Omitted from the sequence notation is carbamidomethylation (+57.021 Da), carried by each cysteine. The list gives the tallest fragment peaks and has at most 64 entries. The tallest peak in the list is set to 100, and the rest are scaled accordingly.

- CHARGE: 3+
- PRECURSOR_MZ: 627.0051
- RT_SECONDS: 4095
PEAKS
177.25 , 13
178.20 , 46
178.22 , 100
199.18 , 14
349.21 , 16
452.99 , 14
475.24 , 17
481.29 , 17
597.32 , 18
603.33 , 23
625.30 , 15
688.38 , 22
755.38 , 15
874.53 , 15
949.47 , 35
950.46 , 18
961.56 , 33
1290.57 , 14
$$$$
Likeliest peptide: APEMVNLYSGK(+114.04)IITTK
Confidence: 90%
Next best: nothing close
Modified residues: a diglycine remnant of ubiquitin on K11; Formula: C83H139N21O26S; Mass error: +0.7 ppm; Bonds covered: 4 of 15; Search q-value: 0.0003; Order not fixed by the main ion series: A1-L7, G10-I13, T14-K16
Annotated peaks: 349.21 [y3], 481.29 [y8(2+)], 755.38 [b7], 874.53 [y7], 961.56 [y8]

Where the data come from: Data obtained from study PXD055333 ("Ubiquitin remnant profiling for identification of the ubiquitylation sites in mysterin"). The biological source of the sample is Homo sapiens. The digest was prepared with trypsin. The peptide ions were fragmented by HCD; the mass spectrometer was Orbitrap Fusion Lumos.